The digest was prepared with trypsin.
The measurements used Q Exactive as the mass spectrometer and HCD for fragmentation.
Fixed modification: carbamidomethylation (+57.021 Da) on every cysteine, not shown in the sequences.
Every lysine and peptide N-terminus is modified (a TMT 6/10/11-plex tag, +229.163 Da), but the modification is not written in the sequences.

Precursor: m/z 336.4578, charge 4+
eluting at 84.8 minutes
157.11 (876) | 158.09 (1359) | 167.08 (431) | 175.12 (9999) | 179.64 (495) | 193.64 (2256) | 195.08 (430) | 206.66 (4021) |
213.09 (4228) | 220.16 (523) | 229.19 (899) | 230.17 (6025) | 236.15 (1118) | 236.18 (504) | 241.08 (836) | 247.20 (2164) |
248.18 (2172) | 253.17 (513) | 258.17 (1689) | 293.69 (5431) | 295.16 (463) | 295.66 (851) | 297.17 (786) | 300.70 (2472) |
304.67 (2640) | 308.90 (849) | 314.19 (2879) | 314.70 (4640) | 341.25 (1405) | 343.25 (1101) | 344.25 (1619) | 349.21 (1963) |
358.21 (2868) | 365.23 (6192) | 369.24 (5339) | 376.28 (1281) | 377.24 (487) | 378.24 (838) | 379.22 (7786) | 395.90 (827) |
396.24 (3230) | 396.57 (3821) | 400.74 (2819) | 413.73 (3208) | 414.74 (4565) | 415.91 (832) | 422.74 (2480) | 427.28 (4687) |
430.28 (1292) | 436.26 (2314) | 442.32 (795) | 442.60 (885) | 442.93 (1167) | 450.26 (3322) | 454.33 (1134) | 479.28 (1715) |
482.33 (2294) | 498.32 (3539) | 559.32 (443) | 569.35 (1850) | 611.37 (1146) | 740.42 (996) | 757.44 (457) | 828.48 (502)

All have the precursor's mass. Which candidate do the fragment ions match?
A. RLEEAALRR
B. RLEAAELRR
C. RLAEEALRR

RLEEAALRR, candidate A.

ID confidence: 99%
Identified fragments: y1+ = 175.12 | y4++ = 258.17 | y5++ = 293.69 | y6++ = 358.21 | y7++ = 422.74 | y8++ = 479.28 | b1++ = 193.64 | b3++ = 314.70 | b4+ = 757.44 | b4++ = 379.22 | b5+ = 828.48 | b5++ = 414.74 | b6++ = 450.26 | y1-H2O+ = 157.11 | y1-NH3+ = 158.09 | y2-NH3+ = 314.19 | y3-NH3+ = 427.28 | y4-NH3+ = 498.32 | y5-NH3+ = 569.35 | y6-H2O++ = 349.21 | y7-H2O++ = 413.73 | b2-NH3+ = 482.33 | b3-NH3+ = 611.37 | b4-NH3+ = 740.42 | cleaved tag = 230.17